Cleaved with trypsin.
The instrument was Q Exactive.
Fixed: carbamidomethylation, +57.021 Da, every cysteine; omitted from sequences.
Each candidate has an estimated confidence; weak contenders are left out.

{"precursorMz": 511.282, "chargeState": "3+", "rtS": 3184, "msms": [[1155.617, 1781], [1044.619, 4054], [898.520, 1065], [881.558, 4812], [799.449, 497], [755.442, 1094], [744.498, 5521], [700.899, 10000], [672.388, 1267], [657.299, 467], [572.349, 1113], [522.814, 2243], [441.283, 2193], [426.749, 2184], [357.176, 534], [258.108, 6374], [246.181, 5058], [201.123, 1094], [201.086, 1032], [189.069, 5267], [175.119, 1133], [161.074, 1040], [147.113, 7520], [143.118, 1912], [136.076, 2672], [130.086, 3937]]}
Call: unassigned